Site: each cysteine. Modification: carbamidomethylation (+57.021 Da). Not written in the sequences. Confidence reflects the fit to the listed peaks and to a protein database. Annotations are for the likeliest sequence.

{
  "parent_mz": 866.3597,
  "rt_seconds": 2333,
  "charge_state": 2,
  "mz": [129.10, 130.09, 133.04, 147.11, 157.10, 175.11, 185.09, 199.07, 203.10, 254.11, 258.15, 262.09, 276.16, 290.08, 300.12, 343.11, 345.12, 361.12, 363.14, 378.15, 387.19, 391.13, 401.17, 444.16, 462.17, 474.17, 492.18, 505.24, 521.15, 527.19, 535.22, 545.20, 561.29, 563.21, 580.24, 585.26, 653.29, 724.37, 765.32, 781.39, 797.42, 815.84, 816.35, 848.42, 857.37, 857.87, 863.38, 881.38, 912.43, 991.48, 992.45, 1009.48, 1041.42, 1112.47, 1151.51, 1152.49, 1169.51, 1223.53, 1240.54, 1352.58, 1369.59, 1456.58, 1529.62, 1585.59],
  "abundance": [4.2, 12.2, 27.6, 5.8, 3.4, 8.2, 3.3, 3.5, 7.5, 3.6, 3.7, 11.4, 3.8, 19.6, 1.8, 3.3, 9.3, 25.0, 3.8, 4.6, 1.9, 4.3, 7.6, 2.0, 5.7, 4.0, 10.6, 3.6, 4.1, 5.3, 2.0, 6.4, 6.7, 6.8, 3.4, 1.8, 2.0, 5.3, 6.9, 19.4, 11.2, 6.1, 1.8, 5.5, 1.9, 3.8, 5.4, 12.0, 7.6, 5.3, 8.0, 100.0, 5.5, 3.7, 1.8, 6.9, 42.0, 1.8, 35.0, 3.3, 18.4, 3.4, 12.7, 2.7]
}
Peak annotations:
- y1 +K, 147.11
- y2 +E, 276.16
- y4 +RE, 561.29
- y5 +Y, 724.37
- y6 +G, 781.39
- y7 +M, 912.43
- y8 +P, 1009.48
- y8²⁺, 505.24
- y9 +C, 1169.51
- y9²⁺, 585.26
- y10 +A, 1240.54
- y11 +E, 1369.59
- y12 +C, 1529.62
- y12²⁺, 765.32
- y13²⁺ +T, 815.84
- b2 +TT, 203.10
- b3 +C, 363.14
- b4 +E, 492.18
- b5 +A, 563.21
- b12, 1456.58
- b13 +E, 1585.59
- y1-H2O, 129.10
- y1-NH3, 130.09
- y2-H2O, 258.15
- y3-H2O, 387.19
- y8-H2O, 991.48
- y8-NH3, 992.45
- y9-H2O, 1151.51
- y9-NH3, 1152.49
- y10-NH3, 1223.53
- y11-NH3, 1352.58
- b2-H2O, 185.09
- b3-H2O, 345.12
- b4-H2O, 474.17
- b5-H2O, 545.20
- a2, 175.11
- a5, 535.22
- internal TC, 262.09
- internal CE, 290.08
- internal CEA-H2O, 343.11
- internal CEA, 361.12
- internal TCE, 391.13
- internal TCEA, 462.17
- internal CEAC, 521.15
- immonium C(cam), 133.04
Proposed sequence: TTCEACPMGYREEK - very high
Mods: only the fixed ones; Calculated mass: 1730.7062 Da; Mass error: -0.8 ppm; Protein match: von Willebrand factor (Vwf, Q8CIZ8); Measured neutral mass: 1730.705 Da; Order taken from the database: R11-E12

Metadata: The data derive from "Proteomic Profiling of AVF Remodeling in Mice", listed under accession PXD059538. The sample was taken from Mus musculus. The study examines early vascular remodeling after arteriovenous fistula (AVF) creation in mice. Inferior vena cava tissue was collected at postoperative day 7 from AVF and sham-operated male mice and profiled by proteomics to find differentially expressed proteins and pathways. The sample: material: inferior vena cava tissue; time: postoperative day 7. Digest: trypsin. Measured on Q Exactive HF.